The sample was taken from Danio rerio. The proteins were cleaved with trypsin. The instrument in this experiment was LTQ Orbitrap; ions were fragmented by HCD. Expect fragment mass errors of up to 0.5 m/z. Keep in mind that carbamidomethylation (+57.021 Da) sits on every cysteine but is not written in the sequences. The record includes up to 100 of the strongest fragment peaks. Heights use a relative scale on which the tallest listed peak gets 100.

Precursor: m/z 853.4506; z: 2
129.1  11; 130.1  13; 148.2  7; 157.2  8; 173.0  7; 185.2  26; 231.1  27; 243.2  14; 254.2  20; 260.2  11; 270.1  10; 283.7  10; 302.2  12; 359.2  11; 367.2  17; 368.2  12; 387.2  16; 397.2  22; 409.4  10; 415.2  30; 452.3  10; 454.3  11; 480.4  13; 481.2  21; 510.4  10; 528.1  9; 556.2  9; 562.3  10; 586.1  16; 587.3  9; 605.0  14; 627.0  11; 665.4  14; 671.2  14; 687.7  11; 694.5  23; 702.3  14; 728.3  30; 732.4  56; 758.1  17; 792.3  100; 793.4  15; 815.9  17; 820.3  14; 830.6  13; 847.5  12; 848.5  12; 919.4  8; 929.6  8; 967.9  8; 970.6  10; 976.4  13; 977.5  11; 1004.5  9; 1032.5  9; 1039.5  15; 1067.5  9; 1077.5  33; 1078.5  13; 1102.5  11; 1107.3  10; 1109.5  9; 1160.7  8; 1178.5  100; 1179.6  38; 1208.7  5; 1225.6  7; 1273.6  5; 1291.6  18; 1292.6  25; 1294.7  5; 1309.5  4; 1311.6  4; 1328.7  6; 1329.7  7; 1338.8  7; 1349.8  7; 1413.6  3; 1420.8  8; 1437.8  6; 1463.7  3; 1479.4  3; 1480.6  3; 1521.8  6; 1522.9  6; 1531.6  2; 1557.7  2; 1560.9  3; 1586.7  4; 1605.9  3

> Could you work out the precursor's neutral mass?
1704.887 Da, the result of (m/z minus 1.00728) times 2.

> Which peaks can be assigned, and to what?
y2 +LK = 260.2, y3 +V = 359.2, y6 +PEF = 732.4, y7 +D = 847.5, y8 +E = 976.4, y9 +T = 1077.5, y10 +T = 1178.5, y11 +I = 1291.6, y12 +E = 1420.8, y13 +T = 1521.8, b2 +LA = 185.2, b4 +TE = 415.2, b5 +I = 528.1, y1-H2O = 129.1, y1-NH3 = 130.1, y2-NH3 = 243.2, y11-H2O = 1273.6, b4-H2O = 397.2, b5-H2O = 510.4, b12-H2O = 1329.7, a2 = 157.2, a4 = 387.2, y9 isotope = 1078.5, y10 isotope = 1179.6, y13 isotope = 1522.9

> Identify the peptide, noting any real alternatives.
LATEITTEDPEFVLK
Match probability: 99%